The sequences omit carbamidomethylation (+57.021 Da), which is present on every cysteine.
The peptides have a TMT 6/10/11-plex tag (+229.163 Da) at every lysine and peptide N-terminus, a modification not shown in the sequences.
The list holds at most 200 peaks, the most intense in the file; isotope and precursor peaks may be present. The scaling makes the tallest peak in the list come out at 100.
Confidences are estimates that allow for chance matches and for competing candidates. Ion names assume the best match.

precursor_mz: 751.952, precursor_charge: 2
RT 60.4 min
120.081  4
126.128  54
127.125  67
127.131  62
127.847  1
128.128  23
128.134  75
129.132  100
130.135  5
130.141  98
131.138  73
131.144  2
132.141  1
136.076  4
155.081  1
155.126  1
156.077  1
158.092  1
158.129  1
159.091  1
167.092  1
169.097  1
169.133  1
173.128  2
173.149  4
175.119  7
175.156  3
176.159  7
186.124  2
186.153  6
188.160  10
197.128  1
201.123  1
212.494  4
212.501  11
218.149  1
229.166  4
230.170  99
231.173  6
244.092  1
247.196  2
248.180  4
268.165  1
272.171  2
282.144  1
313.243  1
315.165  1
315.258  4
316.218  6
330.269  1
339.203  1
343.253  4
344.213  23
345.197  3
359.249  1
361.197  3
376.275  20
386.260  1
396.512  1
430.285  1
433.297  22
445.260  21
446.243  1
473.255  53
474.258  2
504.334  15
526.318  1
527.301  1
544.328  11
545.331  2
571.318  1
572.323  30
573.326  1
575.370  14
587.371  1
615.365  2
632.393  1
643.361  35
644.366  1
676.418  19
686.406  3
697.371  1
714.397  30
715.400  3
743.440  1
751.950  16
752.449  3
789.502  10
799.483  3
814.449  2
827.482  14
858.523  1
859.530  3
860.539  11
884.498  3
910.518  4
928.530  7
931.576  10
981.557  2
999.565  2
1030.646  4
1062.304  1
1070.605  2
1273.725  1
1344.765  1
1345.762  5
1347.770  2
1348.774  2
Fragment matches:
m/z 376.275: y1 +K
m/z 433.297: y2 +G
m/z 504.334: y3 +A
m/z 575.370: y4 +A
m/z 676.418: y5 +T
m/z 789.502: y6 +L
m/z 860.539: y7 +A
m/z 931.576: y8 +A
m/z 1030.646: y9 +V
m/z 344.213: b1 +N
m/z 473.255: b2 +E
m/z 572.323: b3 +V
m/z 643.361: b4 +A
m/z 714.397: b5 +A
m/z 827.482: b6 +L
m/z 928.530: b7 +T
m/z 999.565: b8 +A
m/z 1070.605: b9 +A
m/z 359.249: y1-NH3
m/z 697.371: b5-NH3
m/z 910.518: b7-H2O
m/z 981.557: b8-H2O
m/z 316.218: a1
m/z 445.260: a2
m/z 544.328: a3
m/z 615.365: a4
m/z 686.406: a5
m/z 799.483: a6
m/z 743.440: p-NH3++
m/z 751.950: p++
m/z 230.170: whole tag
m/z 126.128: reporter ion
m/z 127.125: reporter ion
m/z 127.131: reporter ion
m/z 128.128: reporter ion
m/z 128.134: reporter ion
m/z 129.132: reporter ion
m/z 130.135: reporter ion
m/z 130.141: reporter ion
m/z 131.138: reporter ion
m/z 131.144: reporter ion
m/z 132.141: reporter ion iso1
m/z 231.173: whole tag iso1
m/z 474.258: b2 iso1
m/z 545.331: a3 iso1
m/z 573.326: b3 iso1
m/z 644.366: b4 iso1
m/z 715.400: b5 iso1
m/z 752.449: p++ iso1
Candidate: NEVAALTAAGK, 99%
Chemical formula: C60[13C]8H117N15[15N]2O20
Calculated monoisotopic mass: 1501.8870 Da
From protein: ATP synthase F(1) complex subunit gamma, mitochondrial (Atp5f1c, Q91VR2)
Residues: 116-126
Neutral mass: 1501.889 Da
Order taken from the database: none

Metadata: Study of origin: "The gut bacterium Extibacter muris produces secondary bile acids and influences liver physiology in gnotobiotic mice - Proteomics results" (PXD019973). Sample from Mus musculus. Experimental condition: material: liver. For digestion, trypsin was used. The instrument used was Q Exactive HF.